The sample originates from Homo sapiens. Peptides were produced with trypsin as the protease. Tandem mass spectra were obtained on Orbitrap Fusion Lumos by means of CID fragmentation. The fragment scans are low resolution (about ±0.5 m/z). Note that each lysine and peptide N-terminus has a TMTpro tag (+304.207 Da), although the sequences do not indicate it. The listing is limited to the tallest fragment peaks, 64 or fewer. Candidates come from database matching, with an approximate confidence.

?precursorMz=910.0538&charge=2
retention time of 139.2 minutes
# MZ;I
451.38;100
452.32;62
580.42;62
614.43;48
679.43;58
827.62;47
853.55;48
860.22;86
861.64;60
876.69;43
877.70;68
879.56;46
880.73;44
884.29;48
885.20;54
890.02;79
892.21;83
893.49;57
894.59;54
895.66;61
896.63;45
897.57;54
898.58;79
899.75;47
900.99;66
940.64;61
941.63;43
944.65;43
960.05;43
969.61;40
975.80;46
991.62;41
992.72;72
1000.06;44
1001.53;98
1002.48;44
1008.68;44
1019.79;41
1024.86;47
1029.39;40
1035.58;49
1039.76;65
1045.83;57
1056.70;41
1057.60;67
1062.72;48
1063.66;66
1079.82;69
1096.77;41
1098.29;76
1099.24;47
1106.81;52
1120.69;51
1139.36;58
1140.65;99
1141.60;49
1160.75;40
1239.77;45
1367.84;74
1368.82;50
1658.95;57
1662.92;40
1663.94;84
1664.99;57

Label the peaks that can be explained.
827.62	y7
940.64	y8 +I
1039.76	y9 +V
1140.65	y10 +T
1239.77	y11 +V
1367.84	y13 +GA
580.42	b3 +FGA
679.43	b4 +V
879.56	b6 +TV
992.72	b7 +I
900.99	prec-18(2+)
941.63	y8 M+1
1141.60	y10 M+1
1368.82	y13 M+1

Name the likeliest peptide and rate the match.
{"FGAVTVISPLELIR": 0.99}

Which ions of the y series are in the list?
y7, y8, y9, y10, y11 and y13.

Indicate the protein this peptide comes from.
Mitochondrial glutathione transporter SLC25A40 (SLC25A40, Q8TBP6), residues 153 to 166.

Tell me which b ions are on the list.
b3, b4, b6 and b7.